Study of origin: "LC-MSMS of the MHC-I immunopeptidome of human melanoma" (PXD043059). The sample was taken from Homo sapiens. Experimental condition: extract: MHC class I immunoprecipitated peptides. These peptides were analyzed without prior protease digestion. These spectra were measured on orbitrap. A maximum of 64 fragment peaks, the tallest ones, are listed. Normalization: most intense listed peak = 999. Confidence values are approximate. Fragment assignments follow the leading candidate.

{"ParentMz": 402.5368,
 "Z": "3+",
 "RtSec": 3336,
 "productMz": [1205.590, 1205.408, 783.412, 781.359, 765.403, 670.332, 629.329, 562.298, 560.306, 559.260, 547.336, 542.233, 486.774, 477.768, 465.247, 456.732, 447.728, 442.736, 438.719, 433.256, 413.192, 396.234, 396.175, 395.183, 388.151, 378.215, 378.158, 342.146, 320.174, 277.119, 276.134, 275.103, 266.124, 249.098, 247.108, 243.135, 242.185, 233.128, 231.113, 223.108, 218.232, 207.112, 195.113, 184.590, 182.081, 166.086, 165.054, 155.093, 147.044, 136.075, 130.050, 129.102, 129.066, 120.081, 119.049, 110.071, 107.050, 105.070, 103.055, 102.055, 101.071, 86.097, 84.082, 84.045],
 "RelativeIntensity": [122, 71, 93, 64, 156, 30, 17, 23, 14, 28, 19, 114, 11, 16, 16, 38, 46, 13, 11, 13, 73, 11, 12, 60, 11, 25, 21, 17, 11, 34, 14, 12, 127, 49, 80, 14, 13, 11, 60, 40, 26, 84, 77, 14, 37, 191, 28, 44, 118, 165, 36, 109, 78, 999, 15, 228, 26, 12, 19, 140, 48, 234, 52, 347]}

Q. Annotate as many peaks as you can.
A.
mz,ion
166.086,y1
266.124,b2
413.192,b3
542.233,b4
670.332,b5
783.412,b6
456.732,b7(2+)
276.134,y2-H2O
277.119,y2-NH3
249.098,b2-NH3
395.183,b3-H2O
765.403,b6-H2O
447.728,b7-H2O(2+)
1205.590,parent
242.185,int KI
243.135,int IE
84.045,Imm-E-H2O
84.082,Imm-K-NH3
86.097,Imm-L/I
101.071,Imm-Q
102.055,Imm-E
110.071,Imm-H
120.081,Imm-F

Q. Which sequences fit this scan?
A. HQFEKIEQF
Certainty: 99%
Alternative assignments: none found

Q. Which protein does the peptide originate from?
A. Serine--tRNA ligase, cytoplasmic (SARS1, P49591), residues 319 to 327.

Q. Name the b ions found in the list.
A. b2, b3, b4, b5, b6 and b7.

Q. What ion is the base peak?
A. Peak m/z 120.081 -> Imm-F: the immonium ion of phenylalanine.